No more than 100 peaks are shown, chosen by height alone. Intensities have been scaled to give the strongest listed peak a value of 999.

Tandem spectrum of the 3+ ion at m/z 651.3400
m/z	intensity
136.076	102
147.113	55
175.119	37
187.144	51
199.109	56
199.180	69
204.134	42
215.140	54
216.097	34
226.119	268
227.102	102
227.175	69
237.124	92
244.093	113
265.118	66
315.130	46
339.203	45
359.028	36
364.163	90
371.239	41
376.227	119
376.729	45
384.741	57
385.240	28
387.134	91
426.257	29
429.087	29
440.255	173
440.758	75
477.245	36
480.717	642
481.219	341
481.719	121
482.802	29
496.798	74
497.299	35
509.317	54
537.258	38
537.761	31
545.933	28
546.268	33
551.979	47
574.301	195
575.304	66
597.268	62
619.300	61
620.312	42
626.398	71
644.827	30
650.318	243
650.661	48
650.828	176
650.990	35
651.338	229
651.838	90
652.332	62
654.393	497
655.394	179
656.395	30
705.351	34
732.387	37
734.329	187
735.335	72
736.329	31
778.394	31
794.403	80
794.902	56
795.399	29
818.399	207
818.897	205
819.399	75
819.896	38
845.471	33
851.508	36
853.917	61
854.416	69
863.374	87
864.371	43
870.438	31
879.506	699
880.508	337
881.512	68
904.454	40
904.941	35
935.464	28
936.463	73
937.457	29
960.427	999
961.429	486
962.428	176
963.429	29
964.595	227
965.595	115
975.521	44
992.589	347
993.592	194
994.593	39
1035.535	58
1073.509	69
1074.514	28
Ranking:
1) TLRPSVPQIPEC[+57.0215]PIC[+57.0215]GK (firm, 99%)
Modifications: carbamidomethylation on C12 and carbamidomethylation on C15
Molecular formula: C84H142N24O25S2
Calculated monoisotopic mass: 1951.0019 Da
Mass error: -1.9 ppm
Bond coverage: 13 of 16
Protein: Structure-specific endonuclease subunit SLX4 (SLX4, Q8IY92)
Location: 325-341
Annotated peaks:
y1 +K: 147.113
y2 +G: 204.134
y3 +C[+57.0215]: 364.163
y4 +I: 477.245
y5 +P: 574.301
y6 +C[+57.0215]: 734.329
y7 +E: 863.374
y8 +P: 960.427
y8++: 480.717
y9 +I: 1073.509
y9++: 537.258
b2 +TL: 215.140
b3 +R: 371.239
b6 +PSV: 654.393
b7++ +P: 376.227
b8 +Q: 879.506
b8++: 440.255
b9 +I: 992.589
b9++: 496.798
a2: 187.144
a6: 626.398
a8: 851.508
a9: 964.595
prec+++: 651.338
internal PE-CO: 199.109
internal PQ: 226.119
internal PE: 227.102
internal PQI: 339.203
internal PEC[+57.0215]: 387.134
internal PEC[+57.0215]PI: 597.268
b7++ M+1: 376.729
b8++ M+1: 440.758
y8++ M+1: 481.219
y8++ M+2: 481.719
b9++ M+1: 497.299
y9++ M+1: 537.761
y5 M+1: 575.304
b6 M+1: 655.394
b6 M+2: 656.395
y6 M+1: 735.335
y7 M+1: 864.371
b8 M+1: 880.508
b8 M+2: 881.512
y8 M+1: 961.429
y8 M+2: 962.428
y8 M+3: 963.429
a9 M+1: 965.595
b9 M+1: 993.592
b9 M+2: 994.593
y9 M+1: 1074.514

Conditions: Species of origin: Homo sapiens. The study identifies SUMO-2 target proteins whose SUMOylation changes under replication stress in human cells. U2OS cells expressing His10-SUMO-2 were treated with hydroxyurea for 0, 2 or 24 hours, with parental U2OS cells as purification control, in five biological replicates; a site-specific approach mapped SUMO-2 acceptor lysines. Experimental condition: strain: U2OS; treatment: untreated; time: 0 h; extract: His10-SUMO-2 conjugate purification (denaturing). Cleaved with trypsin. Fragmentation | HCD.